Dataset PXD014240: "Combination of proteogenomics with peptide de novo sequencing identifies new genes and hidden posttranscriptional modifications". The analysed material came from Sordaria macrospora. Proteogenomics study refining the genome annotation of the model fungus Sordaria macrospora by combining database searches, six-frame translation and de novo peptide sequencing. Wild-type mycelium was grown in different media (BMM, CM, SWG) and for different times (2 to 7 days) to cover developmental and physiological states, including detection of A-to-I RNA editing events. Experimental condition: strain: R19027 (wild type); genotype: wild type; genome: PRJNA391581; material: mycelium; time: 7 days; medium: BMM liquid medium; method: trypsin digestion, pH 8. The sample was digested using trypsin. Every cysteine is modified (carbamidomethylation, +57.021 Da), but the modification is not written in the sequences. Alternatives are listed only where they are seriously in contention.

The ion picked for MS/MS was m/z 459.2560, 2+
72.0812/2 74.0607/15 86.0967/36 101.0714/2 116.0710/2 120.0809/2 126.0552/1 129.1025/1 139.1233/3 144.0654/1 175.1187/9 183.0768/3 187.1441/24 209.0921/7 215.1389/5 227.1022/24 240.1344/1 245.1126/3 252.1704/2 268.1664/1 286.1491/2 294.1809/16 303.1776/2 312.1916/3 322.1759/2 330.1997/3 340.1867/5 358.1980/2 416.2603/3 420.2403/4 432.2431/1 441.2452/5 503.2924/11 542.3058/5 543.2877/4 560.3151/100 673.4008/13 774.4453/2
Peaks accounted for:
y1: 175.12
y2: 303.18
y3: 416.26
y4: 503.29
y5: 560.32
y6: 673.40
y7: 774.45
b1: 144.07
b2: 245.11
b3: 358.20
y2-NH3: 286.15
y5-H2O: 542.31
y5-NH3: 543.29
b2-H2O: 227.10
b3-H2O: 340.19
a1: 116.07
a3: 330.20
int(TI-CO): 187.14
int(TI): 215.14
Imm-T: 74.06
Imm-L/I: 86.10
Imm-Q: 101.07
Best match: [+42.0106]-TTIGSLQR [0.99]
Formula: C38H68N12O14
Theoretical neutral mass: 916.4978 Da
Error: -0.4 ppm
Matched intensity: 83%
Species: Sordaria macrospora
Measured neutral mass: 916.497 Da
Residues the ladder does not order: none